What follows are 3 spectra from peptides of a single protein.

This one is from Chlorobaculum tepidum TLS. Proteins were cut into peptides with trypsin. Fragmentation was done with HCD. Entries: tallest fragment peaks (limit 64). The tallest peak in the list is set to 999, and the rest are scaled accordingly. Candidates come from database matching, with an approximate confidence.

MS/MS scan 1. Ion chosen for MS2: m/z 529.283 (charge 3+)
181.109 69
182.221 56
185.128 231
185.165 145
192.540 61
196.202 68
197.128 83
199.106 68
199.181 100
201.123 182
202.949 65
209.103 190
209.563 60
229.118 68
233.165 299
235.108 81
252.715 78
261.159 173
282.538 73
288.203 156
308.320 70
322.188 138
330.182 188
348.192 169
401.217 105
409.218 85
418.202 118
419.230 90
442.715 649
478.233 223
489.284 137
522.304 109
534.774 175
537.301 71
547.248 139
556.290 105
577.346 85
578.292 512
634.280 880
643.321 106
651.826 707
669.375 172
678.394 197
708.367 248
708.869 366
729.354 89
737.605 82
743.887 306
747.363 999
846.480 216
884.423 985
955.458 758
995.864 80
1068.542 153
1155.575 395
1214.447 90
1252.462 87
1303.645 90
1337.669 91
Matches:
  VAIFSLAHLSENER | confident
Ion assignments:
181.109 69 internal AH-CO
182.221 56 ?
185.128 231 internal AI
185.165 145 ?
192.540 61 ?
196.202 68 ?
197.128 83 ?
199.106 68 ?
199.181 100 ?
201.123 182 internal SL
202.949 65 ?
209.103 190 internal AH
209.563 60 ?
229.118 68 ?
233.165 299 internal IF-CO
235.108 81 internal FS
252.715 78 ?
261.159 173 internal IF
282.538 73 ?
288.203 156 ?
308.320 70 ?
322.188 138 internal LAH
330.182 188 internal IFS-H2O
348.192 169 internal IFS
401.217 105 ?
409.218 85 internal SLAH
418.202 118 y3
419.230 90 internal AIFS
442.715 649 y7++
478.233 223 y8++
489.284 137 ?
522.304 109 ?
534.774 175 y9++
537.301 71 ?
547.248 139 y4
556.290 105 ?
577.346 85 ?
578.292 512 y10++
634.280 880 y5
643.321 106 ?
651.826 707 y11++
669.375 172 ?
678.394 197 ?
708.367 248 y12++
708.869 366 y12++ M+1
729.354 89 y6-H2O
737.605 82 ?
743.887 306 y13++
747.363 999 y6
846.480 216 ?
884.423 985 y7
955.458 758 y8
995.864 80 ?
1068.542 153 y9
1155.575 395 y10
1214.447 90 ?
1252.462 87 ?
1303.645 90 ?
1337.669 91 ?

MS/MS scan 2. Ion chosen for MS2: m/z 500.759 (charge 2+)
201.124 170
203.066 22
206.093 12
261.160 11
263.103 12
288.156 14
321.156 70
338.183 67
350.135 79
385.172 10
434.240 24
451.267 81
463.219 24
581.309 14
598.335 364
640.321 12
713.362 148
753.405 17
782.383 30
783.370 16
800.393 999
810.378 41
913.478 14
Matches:
  SLSDFLYR | confident
Ion assignments:
201.124 170 b2
203.066 22 internal SD
206.093 12 ?
261.160 11 internal FL
263.103 12 internal DF
288.156 14 b3
321.156 70 y2-NH3
338.183 67 y2
350.135 79 internal SDF
385.172 10 b4-H2O
434.240 24 y3-NH3
451.267 81 y3
463.219 24 internal LSDF
581.309 14 y4-NH3
598.335 364 y4
640.321 12 ?
713.362 148 y5
753.405 17 ?
782.383 30 y6-H2O
783.370 16 y6-NH3
800.393 999 y6
810.378 41 ?
913.478 14 y7

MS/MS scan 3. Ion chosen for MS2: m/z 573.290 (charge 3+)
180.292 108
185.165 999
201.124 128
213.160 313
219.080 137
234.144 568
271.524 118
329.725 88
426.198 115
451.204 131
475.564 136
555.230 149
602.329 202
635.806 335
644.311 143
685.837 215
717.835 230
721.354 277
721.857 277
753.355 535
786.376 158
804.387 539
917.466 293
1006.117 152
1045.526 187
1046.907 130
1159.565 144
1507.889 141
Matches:
  LVAM(+15.99)QNQLSDRPDSK | confident
Ion assignments:
180.292 108 ?
185.165 999 a2
201.124 128 internal LS
213.160 313 b2
219.080 137 internal AM(+15.99)
234.144 568 y2
271.524 118 ?
329.725 88 ?
426.198 115 ?
451.204 131 ?
475.564 136 ?
555.230 149 ?
602.329 202 y5
635.806 335 y11-NH3++
644.311 143 y11++
685.837 215 y12-CH4SO++
717.835 230 y12++
721.354 277 y13-CH4SO++
721.857 277 y13-CH4SO++ M+1
753.355 535 y13++
786.376 158 b14++
804.387 539 y7
917.466 293 y8
1006.117 152 ?
1045.526 187 y9
1046.907 130 ?
1159.565 144 y10
1507.889 141 ?

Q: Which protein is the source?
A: Helicase HerA central domain-containing protein (CT1094, Q8KDF6).

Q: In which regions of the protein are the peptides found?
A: VAIFSLAHLSENER (290-303), LVAMQNQLSDRPDSK (597-611), SLSDFLYR (634-641).

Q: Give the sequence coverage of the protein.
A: 37 of the 847 residues, or 4%.